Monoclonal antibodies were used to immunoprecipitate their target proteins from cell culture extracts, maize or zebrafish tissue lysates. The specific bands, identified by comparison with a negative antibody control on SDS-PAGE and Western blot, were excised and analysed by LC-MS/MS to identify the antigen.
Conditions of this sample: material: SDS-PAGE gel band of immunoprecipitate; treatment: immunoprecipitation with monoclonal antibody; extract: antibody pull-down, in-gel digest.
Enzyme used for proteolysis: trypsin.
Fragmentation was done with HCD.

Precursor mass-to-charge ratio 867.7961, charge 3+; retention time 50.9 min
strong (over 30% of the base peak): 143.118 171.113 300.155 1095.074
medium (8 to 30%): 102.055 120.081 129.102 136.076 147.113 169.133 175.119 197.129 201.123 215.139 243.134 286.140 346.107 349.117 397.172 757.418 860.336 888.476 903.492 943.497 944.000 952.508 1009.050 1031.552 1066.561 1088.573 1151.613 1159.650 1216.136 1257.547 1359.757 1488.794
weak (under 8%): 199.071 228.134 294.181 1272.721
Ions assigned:
175.119	y(1) +R
903.492	y(7)
1031.552	y(8) +Q
1159.650	y(9) +K
1272.721	y(10) +I
1359.757	y(11) +S
1488.794	y(12) +E
888.476	y(15)^2+ +SSI
952.508	y(16)^2+ +Q
1009.050	y(17)^2+ +I
1066.561	y(18)^2+ +D
1095.074	y(19)^2+ +G
1151.613	y(20)^2+ +L
1216.136	y(21)^2+ +E
171.113	b(2) +GI
300.155	b(3) +E
943.497	y(16)-H2O^2+
944.000	y(16)-NH3^2+
143.118	a(2)
201.123	int(SI)
215.139	int(IE-CO)
243.134	int(IE)
286.140	int(LGD)
102.055	Imm-E
ID: GIELGDIQSSIESIKQTQEEIKR (99%)
Elemental formula: C110H189N31O41; Bonds covered: 14 of 22; Protein: Oxysterol-binding protein-related protein 8 (OSBPL8, Q9BZF1); Residues: 824-846; Taxon: Homo sapiens; Observed mass: 2600.366 Da